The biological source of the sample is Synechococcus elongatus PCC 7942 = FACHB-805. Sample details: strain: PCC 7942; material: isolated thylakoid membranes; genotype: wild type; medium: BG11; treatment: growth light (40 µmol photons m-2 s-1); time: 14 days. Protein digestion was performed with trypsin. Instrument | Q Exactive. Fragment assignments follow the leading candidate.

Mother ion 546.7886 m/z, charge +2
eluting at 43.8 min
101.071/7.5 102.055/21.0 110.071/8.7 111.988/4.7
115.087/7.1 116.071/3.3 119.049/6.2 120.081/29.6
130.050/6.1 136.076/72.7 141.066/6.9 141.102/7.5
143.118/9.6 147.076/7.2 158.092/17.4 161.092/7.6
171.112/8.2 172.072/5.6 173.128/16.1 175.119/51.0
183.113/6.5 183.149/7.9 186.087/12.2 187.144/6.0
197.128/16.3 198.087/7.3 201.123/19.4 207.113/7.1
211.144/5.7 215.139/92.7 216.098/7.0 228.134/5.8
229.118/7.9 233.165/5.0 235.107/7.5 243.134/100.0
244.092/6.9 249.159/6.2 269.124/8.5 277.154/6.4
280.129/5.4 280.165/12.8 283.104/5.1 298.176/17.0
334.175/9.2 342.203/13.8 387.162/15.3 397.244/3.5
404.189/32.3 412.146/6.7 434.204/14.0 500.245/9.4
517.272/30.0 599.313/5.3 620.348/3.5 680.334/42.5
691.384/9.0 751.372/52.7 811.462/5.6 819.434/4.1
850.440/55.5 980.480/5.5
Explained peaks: b2 at 243.134, a2 at 215.139, imm(Y) at 136.076, y8 at 850.440, y7 at 751.372, y1 at 175.119, y6 at 680.334, y4 at 404.189, y5 at 517.272, imm(E) at 102.055, int(EV-28) at 201.123, y1-17 at 158.092, y4-17 at 387.162, b3 at 342.203, int(VA-28) at 143.118, y5-17 at 500.245, int(VAY) at 334.175, int(VA) at 171.112, int(EV) at 229.118, int(AY) at 235.107, int(AY-28) at 207.113, int(YL) at 277.154, int(YL-28) at 249.159, int(LGG) at 228.134
Possible peptides:
  LEVAYLGGDR (prob. 0.99)
Calculated monoisotopic mass: 1091.5611 Da | Intensity explained: 69% | Cleavages seen: 6 of 9 | Precursor neutral mass: 1091.563 Da | Cleavage: one end was not made by the enzyme | Order not fixed by the main ion series: L1-E2, G7-D9